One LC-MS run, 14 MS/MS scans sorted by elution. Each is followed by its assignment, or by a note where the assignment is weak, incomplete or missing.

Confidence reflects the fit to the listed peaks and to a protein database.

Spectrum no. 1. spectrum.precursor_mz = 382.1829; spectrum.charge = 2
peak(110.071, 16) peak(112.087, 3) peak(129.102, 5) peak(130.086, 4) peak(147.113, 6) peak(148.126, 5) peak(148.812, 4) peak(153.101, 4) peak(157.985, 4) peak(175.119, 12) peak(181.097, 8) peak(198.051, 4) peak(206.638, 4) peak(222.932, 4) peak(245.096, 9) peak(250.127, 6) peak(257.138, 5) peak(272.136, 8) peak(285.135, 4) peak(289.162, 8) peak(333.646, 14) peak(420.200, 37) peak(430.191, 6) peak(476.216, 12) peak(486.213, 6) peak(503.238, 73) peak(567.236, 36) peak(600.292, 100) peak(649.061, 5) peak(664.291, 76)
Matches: none found

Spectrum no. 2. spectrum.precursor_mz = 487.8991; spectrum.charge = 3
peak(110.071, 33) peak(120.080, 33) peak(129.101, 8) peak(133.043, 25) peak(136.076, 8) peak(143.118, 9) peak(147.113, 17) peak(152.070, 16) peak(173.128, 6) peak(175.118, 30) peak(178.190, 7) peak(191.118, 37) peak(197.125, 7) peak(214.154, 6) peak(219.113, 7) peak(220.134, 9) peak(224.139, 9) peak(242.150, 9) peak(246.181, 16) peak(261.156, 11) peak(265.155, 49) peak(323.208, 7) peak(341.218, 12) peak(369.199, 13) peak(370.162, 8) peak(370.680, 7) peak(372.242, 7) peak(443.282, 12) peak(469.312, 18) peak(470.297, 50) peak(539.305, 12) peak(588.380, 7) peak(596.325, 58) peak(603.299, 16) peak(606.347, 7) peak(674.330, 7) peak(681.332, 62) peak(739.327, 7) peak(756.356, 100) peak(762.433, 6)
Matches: no reliable match

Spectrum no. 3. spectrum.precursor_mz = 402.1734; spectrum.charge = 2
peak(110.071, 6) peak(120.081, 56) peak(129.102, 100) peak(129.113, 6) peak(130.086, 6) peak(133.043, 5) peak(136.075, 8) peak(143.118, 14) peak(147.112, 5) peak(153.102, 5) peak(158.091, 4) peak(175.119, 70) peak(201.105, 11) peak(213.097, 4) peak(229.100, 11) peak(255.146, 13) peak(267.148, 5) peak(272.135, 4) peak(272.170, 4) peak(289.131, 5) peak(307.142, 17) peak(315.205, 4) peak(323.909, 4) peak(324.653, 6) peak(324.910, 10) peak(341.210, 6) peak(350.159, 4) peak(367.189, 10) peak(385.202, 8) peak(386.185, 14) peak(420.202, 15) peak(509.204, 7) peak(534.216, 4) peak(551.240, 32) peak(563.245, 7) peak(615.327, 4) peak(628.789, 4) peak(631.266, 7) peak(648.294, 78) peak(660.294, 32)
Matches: no peptide assigned

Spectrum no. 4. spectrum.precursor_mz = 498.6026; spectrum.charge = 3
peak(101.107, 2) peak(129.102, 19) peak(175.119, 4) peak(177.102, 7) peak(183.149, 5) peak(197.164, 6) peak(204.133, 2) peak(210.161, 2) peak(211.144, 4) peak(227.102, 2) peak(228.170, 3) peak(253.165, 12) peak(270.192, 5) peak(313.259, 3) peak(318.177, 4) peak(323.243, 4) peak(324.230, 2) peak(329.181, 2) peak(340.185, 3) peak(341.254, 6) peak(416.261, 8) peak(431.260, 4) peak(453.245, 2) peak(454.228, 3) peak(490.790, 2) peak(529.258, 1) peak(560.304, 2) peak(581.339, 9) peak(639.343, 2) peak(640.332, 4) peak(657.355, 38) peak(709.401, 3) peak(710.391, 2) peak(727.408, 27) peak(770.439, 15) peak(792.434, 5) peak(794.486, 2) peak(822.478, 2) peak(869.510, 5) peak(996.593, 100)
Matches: none found
Seems to contain ions of: LRPVDQLR, 2+, precursor 498.80. Ions: y(1) 175.119, b(2) 270.192, y(3) 416.261, b(5) 581.339, b(6) 709.401, y(6) 727.408, b(7) 822.478

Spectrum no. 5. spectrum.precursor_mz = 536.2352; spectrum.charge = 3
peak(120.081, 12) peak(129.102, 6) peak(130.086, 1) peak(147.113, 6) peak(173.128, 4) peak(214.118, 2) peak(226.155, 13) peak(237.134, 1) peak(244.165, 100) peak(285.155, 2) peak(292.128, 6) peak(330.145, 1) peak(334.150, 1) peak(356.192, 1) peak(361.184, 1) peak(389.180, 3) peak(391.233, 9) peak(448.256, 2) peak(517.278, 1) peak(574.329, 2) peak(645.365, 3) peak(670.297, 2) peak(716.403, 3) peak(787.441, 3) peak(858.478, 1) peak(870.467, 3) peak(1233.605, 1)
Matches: unassigned

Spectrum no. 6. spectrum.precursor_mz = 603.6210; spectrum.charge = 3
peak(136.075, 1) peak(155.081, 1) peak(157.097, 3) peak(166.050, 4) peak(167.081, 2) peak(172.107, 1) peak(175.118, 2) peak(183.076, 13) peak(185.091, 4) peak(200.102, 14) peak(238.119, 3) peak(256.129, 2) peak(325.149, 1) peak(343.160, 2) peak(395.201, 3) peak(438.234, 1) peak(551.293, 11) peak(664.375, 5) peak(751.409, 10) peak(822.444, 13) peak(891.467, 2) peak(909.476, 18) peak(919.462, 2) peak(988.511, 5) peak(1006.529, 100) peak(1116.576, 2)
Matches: unassigned

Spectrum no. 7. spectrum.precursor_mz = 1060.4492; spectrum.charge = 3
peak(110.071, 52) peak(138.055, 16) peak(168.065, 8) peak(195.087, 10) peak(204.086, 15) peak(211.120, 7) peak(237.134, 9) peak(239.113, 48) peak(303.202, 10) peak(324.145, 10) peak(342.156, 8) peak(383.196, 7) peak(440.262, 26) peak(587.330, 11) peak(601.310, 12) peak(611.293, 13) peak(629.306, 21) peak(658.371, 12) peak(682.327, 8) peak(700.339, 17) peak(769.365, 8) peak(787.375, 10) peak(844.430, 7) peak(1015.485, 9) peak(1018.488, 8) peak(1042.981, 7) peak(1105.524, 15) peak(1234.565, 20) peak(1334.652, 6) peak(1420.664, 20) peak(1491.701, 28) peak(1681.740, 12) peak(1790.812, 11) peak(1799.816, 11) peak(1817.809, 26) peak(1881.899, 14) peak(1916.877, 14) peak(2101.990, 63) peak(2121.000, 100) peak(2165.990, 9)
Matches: unknown

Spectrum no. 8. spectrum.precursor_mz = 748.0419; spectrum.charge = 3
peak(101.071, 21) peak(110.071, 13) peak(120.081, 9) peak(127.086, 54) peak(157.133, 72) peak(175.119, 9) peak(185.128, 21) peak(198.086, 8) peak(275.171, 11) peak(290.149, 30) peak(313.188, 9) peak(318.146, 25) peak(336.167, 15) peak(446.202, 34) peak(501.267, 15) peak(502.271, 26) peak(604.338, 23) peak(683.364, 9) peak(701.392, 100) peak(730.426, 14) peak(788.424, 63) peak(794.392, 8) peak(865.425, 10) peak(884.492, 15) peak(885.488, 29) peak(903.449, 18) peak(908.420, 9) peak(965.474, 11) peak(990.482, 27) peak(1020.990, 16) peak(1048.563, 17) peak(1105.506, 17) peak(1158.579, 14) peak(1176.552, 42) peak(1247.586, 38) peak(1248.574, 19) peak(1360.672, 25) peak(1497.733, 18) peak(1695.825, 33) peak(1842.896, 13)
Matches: unidentified

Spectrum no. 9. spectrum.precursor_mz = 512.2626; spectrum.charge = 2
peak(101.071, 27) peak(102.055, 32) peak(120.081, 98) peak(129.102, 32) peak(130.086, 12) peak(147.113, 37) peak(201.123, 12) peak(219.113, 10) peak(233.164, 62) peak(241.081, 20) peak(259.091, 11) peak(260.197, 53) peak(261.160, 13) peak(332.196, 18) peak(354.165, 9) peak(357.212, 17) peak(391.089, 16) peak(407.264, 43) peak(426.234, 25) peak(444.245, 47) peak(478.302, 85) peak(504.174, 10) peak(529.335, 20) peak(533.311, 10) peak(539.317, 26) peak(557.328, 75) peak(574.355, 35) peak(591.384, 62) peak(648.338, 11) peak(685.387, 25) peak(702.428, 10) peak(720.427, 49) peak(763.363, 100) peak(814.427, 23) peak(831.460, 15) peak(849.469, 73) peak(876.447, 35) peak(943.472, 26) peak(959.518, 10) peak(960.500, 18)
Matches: unassigned

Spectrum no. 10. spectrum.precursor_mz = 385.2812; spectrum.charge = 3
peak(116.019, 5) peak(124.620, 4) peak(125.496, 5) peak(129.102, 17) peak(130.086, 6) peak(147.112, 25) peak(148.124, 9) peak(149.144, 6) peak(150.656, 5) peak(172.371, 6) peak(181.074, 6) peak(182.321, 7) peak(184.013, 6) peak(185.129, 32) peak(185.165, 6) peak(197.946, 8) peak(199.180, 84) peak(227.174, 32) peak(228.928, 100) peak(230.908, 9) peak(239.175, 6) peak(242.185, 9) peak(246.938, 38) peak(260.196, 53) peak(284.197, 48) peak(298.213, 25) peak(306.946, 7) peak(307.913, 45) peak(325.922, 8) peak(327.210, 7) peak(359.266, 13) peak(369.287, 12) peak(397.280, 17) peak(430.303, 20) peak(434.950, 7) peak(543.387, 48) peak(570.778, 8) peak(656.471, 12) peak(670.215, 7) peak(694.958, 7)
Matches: no peptide assigned

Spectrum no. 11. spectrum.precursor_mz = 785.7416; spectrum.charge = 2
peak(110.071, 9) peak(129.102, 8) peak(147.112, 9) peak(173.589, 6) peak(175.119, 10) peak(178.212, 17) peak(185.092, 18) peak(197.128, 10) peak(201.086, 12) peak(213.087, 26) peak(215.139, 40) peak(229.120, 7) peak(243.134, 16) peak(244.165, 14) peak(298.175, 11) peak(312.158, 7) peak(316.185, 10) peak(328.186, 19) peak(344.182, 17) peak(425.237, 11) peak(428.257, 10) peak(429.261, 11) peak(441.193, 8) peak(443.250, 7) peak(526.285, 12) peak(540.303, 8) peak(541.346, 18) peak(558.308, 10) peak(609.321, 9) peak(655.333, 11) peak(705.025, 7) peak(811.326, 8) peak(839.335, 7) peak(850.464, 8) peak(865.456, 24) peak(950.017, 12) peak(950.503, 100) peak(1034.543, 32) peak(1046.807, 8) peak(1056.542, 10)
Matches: no peptide assigned

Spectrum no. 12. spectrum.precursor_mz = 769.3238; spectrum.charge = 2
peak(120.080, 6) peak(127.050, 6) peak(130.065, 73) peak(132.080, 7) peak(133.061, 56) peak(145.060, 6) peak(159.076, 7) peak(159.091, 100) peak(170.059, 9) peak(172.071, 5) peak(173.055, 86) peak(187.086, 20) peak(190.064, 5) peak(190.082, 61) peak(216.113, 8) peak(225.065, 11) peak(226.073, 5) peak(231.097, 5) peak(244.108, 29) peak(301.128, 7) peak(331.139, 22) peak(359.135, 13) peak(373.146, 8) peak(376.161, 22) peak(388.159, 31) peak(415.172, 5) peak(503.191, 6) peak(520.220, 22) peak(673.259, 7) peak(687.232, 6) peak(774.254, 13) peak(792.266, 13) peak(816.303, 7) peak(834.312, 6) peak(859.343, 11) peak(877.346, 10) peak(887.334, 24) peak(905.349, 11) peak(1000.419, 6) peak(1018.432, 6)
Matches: unidentified

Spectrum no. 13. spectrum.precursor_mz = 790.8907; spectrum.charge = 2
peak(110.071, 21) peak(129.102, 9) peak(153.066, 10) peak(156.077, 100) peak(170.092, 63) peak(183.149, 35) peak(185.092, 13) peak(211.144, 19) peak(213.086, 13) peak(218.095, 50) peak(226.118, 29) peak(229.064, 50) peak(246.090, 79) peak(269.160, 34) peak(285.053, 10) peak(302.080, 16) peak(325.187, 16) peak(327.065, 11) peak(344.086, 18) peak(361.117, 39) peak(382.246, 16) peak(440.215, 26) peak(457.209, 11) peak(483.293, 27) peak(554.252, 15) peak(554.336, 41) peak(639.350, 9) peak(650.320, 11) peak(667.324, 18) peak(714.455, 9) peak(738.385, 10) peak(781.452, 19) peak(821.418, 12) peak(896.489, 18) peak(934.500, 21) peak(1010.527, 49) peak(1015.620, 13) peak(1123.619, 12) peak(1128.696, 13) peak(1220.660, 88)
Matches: no peptide assigned

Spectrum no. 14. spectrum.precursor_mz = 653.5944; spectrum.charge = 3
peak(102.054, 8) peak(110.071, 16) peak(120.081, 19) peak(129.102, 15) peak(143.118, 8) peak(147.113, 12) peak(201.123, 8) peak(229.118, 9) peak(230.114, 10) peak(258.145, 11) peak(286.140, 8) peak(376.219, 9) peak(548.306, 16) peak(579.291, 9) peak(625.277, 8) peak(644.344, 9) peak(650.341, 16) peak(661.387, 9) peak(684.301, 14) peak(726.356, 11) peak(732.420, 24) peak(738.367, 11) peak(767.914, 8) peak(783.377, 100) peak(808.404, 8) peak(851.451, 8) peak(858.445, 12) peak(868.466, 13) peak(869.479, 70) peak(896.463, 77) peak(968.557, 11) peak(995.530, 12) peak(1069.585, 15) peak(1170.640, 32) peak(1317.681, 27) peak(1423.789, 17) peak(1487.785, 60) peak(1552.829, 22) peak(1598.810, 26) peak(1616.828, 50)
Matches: none found

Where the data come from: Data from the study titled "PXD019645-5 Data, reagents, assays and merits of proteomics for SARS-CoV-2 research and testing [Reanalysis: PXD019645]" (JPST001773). The protease used was trypsin. The spectra were recorded on Orbitrap Fusion Lumos.